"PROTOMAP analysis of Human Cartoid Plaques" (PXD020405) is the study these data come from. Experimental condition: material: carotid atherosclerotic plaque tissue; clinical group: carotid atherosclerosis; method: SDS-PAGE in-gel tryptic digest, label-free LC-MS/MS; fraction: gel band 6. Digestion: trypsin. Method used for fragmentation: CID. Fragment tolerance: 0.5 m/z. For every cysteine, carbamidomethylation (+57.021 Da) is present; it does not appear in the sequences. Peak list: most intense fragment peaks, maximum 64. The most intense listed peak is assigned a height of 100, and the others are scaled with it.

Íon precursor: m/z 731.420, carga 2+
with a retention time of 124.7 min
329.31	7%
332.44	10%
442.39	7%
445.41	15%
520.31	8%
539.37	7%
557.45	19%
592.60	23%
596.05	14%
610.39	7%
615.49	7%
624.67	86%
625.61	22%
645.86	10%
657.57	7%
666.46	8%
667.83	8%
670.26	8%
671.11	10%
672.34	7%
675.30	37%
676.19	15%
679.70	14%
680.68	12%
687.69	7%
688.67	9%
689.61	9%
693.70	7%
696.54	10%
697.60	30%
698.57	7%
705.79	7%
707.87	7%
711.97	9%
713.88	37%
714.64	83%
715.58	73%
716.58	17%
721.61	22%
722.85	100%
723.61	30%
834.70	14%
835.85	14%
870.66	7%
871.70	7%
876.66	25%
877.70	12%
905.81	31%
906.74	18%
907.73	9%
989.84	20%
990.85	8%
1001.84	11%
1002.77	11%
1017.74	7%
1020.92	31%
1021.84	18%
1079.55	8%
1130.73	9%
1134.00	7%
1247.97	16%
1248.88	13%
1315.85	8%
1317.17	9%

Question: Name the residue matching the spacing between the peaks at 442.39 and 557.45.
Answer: The observed gap, 115.06, agrees with the residue mass of aspartate (D), 115.03.

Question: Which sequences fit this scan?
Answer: LTGGLDALEFIGKK
Confidence in the match: very strong

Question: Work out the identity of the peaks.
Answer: [(329.31, "b4"), (332.44, "y3"), (442.39, "b5"), (445.41, "y4"), (539.37, "b6-H2O"), (557.45, "b6"), (592.60, "y5"), (596.05, "y11²⁺"), (610.39, "b7-H2O"), (615.49, "y12-H2O²⁺"), (624.67, "y12²⁺"), (675.30, "y13²⁺"), (721.61, "y6"), (722.85, "precursor-H2O²⁺"), (834.70, "y7"), (870.66, "b9"), (905.81, "y8"), (906.74, "y8 M+1"), (1002.77, "y9-H2O"), (1017.74, "b10"), (1020.92, "y9"), (1021.84, "y9 M+1"), (1130.73, "b11"), (1134.00, "y10"), (1247.97, "y12"), (1248.88, "y12 M+1"), (1315.85, "b13")]

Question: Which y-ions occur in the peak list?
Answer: y3, y4, y5, y6, y7, y8, y9, y10, y11, y12 and y13.

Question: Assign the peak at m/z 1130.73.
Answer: The peak at m/z 1130.73 is the ion b11, which here means the first 11 residues (LTGGLDALEFI), charge 1+.